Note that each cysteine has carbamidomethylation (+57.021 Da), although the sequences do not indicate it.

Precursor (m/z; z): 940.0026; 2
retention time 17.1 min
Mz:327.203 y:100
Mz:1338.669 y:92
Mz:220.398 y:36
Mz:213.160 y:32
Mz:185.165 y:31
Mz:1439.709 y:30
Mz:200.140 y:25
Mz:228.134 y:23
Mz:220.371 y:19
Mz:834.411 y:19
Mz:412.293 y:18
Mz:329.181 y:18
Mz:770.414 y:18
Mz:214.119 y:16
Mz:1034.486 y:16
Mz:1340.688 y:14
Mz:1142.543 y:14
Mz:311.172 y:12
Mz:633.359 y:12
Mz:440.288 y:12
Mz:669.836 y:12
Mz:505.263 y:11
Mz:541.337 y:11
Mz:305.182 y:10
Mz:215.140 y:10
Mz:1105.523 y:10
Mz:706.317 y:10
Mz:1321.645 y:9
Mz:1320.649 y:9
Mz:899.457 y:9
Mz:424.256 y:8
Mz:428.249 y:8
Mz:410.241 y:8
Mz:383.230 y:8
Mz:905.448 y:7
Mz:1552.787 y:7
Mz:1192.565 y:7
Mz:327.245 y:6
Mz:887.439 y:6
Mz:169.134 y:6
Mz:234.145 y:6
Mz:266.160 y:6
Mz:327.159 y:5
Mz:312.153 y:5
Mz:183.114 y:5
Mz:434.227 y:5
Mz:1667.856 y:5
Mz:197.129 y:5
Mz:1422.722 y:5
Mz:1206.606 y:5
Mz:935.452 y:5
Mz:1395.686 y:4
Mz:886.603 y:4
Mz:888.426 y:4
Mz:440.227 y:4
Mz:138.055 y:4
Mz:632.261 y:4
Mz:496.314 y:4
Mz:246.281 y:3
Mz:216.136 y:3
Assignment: IVNITPVNEEHKAEASK
Reliability: 0.99
PTMs: none
Theoretical neutral mass: 1877.9847 Da
Matched intensity: 72%
Backbone bonds with an ion: 12 of 16
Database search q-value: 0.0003
Source protein: Membrane associated histidine-rich protein 2 (PF3D7_1353200, Q8IDG8)
Position in protein: 104-120
Residues whose order the peaks leave open: I1-V2, P6-V7, N8-E9, S16-K17
Ions assigned: 169.134 = internal PV-CO | 185.165 = a2 | 197.129 = internal PV | 200.140 = internal KA | 213.160 = b2 | 214.119 = internal VN | 215.140 = internal IT | 216.136 = y2-H2O | 228.134 = internal NI | 234.145 = y2 | 266.160 = internal HK | 305.182 = y3 | 311.172 = internal PVN | 327.203 = b3 | 329.181 = internal NIT | 412.293 = a4 | 428.249 = internal VNIT | 434.227 = y4 | 440.288 = b4 | 505.263 = y5 | 541.337 = b5 | 633.359 = y6 | 669.836 = y12^2 | 706.317 = internal PVNEEH | 770.414 = y7 | 899.457 = y8 | 1142.543 = y10 | 1320.649 = y12-H2O | 1321.645 = y12-NH3 | 1338.669 = y12 | 1439.709 = y13 | 1552.787 = y14

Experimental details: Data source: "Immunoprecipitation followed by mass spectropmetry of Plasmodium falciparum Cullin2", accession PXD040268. Sample: Plasmodium falciparum 3D7. The digesting enzyme was trypsin. Fragmentation was carried out by HCD, with Q Exactive HF as the instrument.